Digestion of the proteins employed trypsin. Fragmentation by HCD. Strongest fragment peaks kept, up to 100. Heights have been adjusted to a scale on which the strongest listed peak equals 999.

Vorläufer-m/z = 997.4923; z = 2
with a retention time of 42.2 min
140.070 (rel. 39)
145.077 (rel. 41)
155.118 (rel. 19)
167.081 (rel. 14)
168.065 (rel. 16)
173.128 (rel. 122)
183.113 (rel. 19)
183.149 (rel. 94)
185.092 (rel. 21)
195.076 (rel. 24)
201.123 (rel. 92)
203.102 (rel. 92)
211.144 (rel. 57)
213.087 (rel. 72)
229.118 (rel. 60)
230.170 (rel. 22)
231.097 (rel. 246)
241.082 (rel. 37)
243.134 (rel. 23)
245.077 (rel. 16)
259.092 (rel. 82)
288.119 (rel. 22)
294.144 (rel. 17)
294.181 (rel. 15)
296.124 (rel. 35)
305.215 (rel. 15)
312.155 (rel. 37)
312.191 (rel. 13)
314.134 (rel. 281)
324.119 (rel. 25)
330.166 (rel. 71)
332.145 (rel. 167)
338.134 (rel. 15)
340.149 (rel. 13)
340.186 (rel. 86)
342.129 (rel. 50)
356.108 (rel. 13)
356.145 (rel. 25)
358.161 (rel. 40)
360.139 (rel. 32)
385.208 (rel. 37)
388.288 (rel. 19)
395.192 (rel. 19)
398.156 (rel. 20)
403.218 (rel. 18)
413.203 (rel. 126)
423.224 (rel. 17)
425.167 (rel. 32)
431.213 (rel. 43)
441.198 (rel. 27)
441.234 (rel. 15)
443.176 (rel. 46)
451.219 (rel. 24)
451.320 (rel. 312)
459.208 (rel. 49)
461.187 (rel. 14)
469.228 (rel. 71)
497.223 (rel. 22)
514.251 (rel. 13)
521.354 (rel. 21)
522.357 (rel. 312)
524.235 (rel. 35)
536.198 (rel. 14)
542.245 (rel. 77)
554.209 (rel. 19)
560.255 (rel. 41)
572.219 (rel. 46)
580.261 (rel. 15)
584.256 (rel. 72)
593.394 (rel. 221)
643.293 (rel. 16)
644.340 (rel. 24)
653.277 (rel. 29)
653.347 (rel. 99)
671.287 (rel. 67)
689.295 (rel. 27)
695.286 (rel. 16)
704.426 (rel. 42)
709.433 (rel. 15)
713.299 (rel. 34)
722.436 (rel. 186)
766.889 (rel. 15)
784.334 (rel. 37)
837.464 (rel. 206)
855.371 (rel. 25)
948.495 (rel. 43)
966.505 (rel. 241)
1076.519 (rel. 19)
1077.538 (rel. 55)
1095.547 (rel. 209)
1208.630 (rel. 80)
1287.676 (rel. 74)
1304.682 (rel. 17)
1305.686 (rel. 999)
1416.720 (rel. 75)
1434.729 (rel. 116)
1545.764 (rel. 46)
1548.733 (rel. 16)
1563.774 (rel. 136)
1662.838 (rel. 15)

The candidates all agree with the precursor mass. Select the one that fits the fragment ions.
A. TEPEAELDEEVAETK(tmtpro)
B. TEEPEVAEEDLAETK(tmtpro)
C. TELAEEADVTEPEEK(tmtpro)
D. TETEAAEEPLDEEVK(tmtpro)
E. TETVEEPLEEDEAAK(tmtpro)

Chosen: E (TETVEEPLEEDEAAK(tmtpro)). Ion matches (b and y): 2 for A, 3 for B, 2 for C, 5 for D and 18 for E.

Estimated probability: 99%
Annotated peaks: 1305.686: y9 | 522.357: y2 | 451.320: y1 | 314.134: b3-H2O | 231.097: b2 | 966.505: y6 | 593.394: y3 | 1095.547: y7 | 837.464: y5 | 722.436: y4 | 332.145: b3 | 1563.774: y11 | 413.203: b4-H2O | 173.128: int(TV-CO) | 1434.729: y10 | 653.347: y9²⁺ | 183.149: int(PL-CO) | 203.102: a2 | 201.123: int(TV) | 340.186: int(EPL) | 259.092: int(EE) | 1208.630: y8 | 542.245: b5-H2O | 1416.720: y10-H2O | 1287.676: y9-H2O | 213.087: b2-H2O | 584.256: int(PLEED) | 469.228: int(EEPL) | 330.166: int(ETV) | 671.287: b6-H2O | 229.118: int(VE) | 211.144: int(PL) | 1077.538: y7-H2O | 459.208: int(ETVE) | 1545.764: y11-H2O | 948.495: y6-H2O | 431.213: b4 | 704.426: y4-H2O | 560.255: b5 | 358.161: int(VEE) | 241.082: int(EE-H2O) | 312.155: int(ETV-H2O) | 713.299: int(PLEEDE) | 689.295: b6 | 356.145: int(EEP) | 644.340: y9-H2O²⁺ | 243.134: int(LE) | 183.113: int(TV-H2O) | 403.218: a4 | 245.077: int(ED) | 305.215: tag ion | 1662.838: y12 | 338.134: int(EEP-H2O) | 340.149: int(VEE-H2O)